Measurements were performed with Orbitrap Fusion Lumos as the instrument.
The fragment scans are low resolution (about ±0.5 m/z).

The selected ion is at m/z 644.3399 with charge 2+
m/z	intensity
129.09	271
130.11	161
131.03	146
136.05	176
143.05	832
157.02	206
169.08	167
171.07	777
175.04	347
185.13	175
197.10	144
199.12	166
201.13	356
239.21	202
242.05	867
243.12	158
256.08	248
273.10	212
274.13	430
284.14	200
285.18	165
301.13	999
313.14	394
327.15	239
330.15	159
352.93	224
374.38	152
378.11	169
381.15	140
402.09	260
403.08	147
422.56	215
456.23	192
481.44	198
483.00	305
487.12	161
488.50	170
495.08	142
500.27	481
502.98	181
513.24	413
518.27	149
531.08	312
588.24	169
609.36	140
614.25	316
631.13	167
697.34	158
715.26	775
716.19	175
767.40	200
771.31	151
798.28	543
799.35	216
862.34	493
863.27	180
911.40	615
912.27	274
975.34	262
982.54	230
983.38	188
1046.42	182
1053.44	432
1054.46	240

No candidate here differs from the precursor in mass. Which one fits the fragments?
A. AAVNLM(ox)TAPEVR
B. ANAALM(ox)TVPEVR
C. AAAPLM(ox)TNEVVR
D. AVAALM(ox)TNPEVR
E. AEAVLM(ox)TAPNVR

D = AVAALM(ox)TNPEVR. Compare the matched b and y ions: 7 for A, 5 for B, 3 for C, 13 for D and 5 for E.

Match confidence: firm
Fragment annotation: 175.04 y1, 274.13 y2, 500.27 y4, 614.25 y5, 715.26 y6, 862.34 y7, 975.34 y8, 1046.42 y9, 171.07 b2, 242.05 b3, 313.14 b4, 157.02 y1-H2O, 256.08 y2-H2O, 697.34 y6-H2O, 771.31 b8-NH3, 143.05 a2, 716.19 y6 M+1, 863.27 y7 M+1